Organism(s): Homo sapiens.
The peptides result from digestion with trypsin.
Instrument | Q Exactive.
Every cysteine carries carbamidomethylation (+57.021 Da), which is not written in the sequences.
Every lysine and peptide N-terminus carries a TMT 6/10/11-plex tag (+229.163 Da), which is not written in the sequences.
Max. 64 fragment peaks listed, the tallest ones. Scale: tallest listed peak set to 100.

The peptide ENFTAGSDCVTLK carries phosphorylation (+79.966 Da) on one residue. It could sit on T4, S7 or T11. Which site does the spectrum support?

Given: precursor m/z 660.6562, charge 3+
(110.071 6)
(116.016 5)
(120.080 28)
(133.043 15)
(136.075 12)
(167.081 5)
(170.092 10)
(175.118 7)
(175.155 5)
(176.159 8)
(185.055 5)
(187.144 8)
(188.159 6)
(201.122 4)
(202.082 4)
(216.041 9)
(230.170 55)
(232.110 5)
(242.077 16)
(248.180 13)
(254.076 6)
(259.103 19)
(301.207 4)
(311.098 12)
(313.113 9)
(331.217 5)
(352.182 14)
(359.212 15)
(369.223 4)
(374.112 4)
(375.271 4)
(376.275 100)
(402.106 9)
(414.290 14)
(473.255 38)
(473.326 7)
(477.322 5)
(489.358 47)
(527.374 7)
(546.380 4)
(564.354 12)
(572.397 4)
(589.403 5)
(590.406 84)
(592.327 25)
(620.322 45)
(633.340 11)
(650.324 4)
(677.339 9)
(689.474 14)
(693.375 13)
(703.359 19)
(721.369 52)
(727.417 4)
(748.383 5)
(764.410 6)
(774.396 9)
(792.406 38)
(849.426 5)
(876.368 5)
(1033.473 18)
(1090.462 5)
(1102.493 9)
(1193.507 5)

The modification is assigned to S7: ENFTAGS(ph)DCVTLK. Take b4 at 721.369, b5 at 792.406 and b6 at 849.426: this evidence fits S7 and not T4. Judged by y3 at 590.406 and y4 at 689.474, the fit is to S7 and not to T11.

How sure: almost certain, 99%
Fragment annotation: 376.275 (y1), 489.358 (y2), 590.406 (y3), 689.474 (y4), 359.212 (b1), 473.255 (b2), 620.322 (b3), 721.369 (b4), 792.406 (b5), 849.426 (b6), 572.397 (y3-H2O), 703.359 (b4-H2O), 774.396 (b5-H2O), 1033.473 (b8-H3PO4), 1193.507 (b9-H3PO4), 331.217 (a1), 592.327 (a3), 693.375 (a4), 764.410 (a5), 201.122 (int VT), 120.080 (immonium F), 133.043 (immonium C(cam)), 230.170 (cleaved tag)